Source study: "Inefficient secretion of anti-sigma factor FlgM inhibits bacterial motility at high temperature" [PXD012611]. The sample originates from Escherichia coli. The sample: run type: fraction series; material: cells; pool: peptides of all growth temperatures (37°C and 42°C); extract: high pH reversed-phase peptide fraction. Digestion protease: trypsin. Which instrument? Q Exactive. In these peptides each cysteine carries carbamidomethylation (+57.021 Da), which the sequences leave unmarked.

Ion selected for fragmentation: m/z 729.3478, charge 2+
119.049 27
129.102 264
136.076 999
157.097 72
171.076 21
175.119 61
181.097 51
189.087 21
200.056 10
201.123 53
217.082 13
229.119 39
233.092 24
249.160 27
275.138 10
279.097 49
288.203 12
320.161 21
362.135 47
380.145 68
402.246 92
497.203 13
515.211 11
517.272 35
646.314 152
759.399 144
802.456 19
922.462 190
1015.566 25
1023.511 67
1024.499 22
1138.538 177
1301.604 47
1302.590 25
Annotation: a2 129.102 | imm Y 136.076 | b2 157.097 | y1 175.119 | N[+0.9840]T-CO internal 189.087 | N[+0.9840]T internal 217.082 | YN[+0.9840] internal 279.097 | y2 288.203 | b3 320.161 | YN[+0.9840]T-H2O internal 362.135 | YN[+0.9840]T internal 380.145 | y3 402.246 | y4 517.272 | y5 646.314 | y6 759.399 | y7 922.462 | y8 1023.511 | y9 1138.538 | y10 1301.604
Call: GVYN[+0.9840]TYIEDNLR
Est. probability: 99%
Elemental formula: C64H96N16O23
Theoretical neutral mass: 1456.6834 Da
Mass error: -1.6 ppm
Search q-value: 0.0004
Measured neutral mass: 1456.681 Da